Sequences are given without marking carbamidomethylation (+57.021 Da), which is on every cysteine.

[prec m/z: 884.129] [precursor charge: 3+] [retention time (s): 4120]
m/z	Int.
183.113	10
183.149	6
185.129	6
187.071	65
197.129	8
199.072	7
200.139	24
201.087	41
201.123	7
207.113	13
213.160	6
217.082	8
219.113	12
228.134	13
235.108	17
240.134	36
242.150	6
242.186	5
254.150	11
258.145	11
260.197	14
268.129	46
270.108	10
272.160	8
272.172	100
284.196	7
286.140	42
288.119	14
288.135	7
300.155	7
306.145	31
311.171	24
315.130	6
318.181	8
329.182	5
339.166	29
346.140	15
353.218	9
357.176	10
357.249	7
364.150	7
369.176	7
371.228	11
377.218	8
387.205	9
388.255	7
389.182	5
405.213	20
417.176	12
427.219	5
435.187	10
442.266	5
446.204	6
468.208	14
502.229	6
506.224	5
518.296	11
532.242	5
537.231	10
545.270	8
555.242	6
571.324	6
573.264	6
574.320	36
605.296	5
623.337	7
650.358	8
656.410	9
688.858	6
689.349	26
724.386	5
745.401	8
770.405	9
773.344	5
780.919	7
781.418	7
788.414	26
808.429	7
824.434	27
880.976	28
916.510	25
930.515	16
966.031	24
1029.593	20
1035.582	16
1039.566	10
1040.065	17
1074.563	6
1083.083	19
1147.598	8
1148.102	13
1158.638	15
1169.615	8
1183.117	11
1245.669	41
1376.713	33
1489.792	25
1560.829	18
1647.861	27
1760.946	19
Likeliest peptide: EGVAESFAVLSALMSEIKVDGEQLK
Reliability: 0.99
Elemental formula: C116H192N28O40S | Protein: Zn-dependent peptidase (VSAL_I2979, B6EGU7) | Residues: 598-622 | Protein's organism: Aliivibrio salmonicida
Fragment annotation:
ion	m/z
b2	187.071
b3-H2O	268.129
b3	286.140
internal-AE	201.087
y11	1245.669
y5	574.320
y12	1376.713
internal-SFA	306.145
b4-H2O	339.166
y16^2	880.976
y15	1647.861
y15^2	824.434
y7	788.414
y6	689.349
y8	916.510
y13	1489.792
y18^2	966.031
internal-SFAV	405.213
y9	1029.593
y16	1760.946
y20^2	1083.083
y14	1560.829
y19^2 isotope	1040.065
internal-SF	235.108
y17^2	930.515
y10	1158.638
internal-ESF-H2O	346.140
internal-AES	288.119
b5-H2O	468.208
y2	260.197
internal-GVA	228.134
internal-SF-CO	207.113
y21^2 isotope	1148.102
internal-FA	219.113
y3-NH3	371.228
internal-LSA-H2O	254.150
y22^2	1183.117
a3	258.145
y19^2	1039.566
b4	357.176
internal-LS-H2O	183.113
internal-AES-H2O	270.108
internal-AESF	435.187
y7-H2O	770.405
internal-ES	217.082
internal-LSA	272.160
y21^2	1147.598
internal-FAV	318.181
y13^2	745.401
y3	388.255
y14^2 isotope	781.418
internal-SFA-H2O	288.135
internal-ES-H2O	199.072
internal-AVL	284.196
y14^2	780.919
internal-VAE	300.155
y11^2	623.337
internal-LS	201.123
internal-ESF	364.150
internal-GEQ	315.130
b6-H2O	555.242
y12^2	688.858
internal-VL	213.160
internal-QL	242.150
internal-AL	185.129
y20-NH3^2	1074.563
a4	329.182
y2-H2O	242.186
b8-H2O	773.344

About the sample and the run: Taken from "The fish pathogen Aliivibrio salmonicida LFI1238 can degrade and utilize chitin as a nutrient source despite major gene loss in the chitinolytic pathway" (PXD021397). The biological material was derived from Aliivibrio salmonicida LFI1238. Experimental condition: strain: LFI1238; medium: minimal medium with 1% beta-chitin as sole carbon source; time: mid-exponential phase. The protease here was trypsin. Mass spectrometer Q Exactive, fragmentation HCD.